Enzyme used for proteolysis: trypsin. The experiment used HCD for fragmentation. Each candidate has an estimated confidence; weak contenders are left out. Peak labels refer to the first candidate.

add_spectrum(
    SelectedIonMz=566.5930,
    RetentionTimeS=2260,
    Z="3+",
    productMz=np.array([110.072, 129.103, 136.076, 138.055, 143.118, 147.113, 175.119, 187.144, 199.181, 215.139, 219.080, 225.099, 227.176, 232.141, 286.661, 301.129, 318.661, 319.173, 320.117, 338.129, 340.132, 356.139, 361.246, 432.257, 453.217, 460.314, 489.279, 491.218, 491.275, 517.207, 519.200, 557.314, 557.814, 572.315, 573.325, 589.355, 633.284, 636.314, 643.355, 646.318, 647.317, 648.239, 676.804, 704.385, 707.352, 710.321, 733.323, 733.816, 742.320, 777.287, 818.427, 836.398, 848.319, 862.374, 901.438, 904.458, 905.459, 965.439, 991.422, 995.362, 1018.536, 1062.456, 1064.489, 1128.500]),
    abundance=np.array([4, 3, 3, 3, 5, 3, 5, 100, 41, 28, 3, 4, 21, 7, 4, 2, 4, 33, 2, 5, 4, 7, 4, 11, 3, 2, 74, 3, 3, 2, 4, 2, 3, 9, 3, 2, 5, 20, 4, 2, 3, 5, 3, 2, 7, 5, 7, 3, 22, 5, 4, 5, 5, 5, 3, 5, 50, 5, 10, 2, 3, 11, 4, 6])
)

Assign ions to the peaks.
{"110.072": "Imm-H", "136.076": "Imm-Y", "175.119": "y_1", "187.144": "a_2", "215.139": "b_2", "219.080": "int MS", "225.099": "int SH", "232.141": "y_2", "286.661": "y_6-CH4SO++", "301.129": "int HY", "318.661": "y_6++", "319.173": "y_3", "338.129": "int MSH-H2O", "356.139": "int MSH", "432.257": "y_4", "489.279": "y_5", "517.207": "int SHYE", "519.200": "int MSHY", "572.315": "y_6-CH4SO", "633.284": "y_11++", "636.314": "y_6", "643.355": "y_7-CH4SO", "676.804": "y_12++", "707.352": "y_7", "710.321": "y_13-CH4SO++", "733.816": "b_13++", "742.320": "y_13++", "836.398": "y_8", "862.374": "b_7", "901.438": "y_9-CH4SO", "965.439": "y_9", "991.422": "b_8", "1062.456": "b_9", "1128.500": "y_10"}

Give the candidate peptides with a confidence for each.
TLMSHYEEAM(ox)GLSGR [99%]